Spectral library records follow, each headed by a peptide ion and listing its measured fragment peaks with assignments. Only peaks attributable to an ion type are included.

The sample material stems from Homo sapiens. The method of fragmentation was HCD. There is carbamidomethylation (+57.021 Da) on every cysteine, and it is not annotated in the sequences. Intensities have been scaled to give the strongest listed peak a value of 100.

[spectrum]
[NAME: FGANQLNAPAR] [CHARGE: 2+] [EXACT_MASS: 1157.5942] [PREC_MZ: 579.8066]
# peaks
120.081|19.5 immonium F
175.119|7.4 y1
177.102|3.6 a2
186.087|3.5 internal AN
205.098|31.0 b2
243.109|11.9 internal NQ
246.156|2.1 y2
276.135|14.2 b3
314.147|4.5 internal ANQ
343.209|71.4 y3
362.181|2.4 a4
371.168|3.6 internal GANQ
373.151|6.2 b4-17
385.220|2.2 y7^2
390.178|21.8 b4
414.247|44.3 y4
433.731|3.9 y8-17^2
442.242|13.4 y8^2
469.249|5.4 y9-17^2
477.761|10.7 y9^2
497.758|5.2 y10-17^2
501.211|29.0 b5-17
506.272|7.7 y10^2
511.266|4.0 y5-17
518.237|14.3 b5
528.290|100.0 y5
571.294|48.1 precursor-17^2
614.297|12.1 b6-17
631.322|11.2 b6
641.375|86.7 y6
728.341|9.9 b7-17
745.367|3.6 b7
752.404|5.9 y7-17
769.436|33.3 y7
799.374|13.4 b8-17
816.403|8.5 b8
866.446|3.4 y8-17
883.478|33.2 y8
954.514|9.0 y9
994.503|2.1 y10-17
1011.532|13.2 y10
Confidence in the match: secure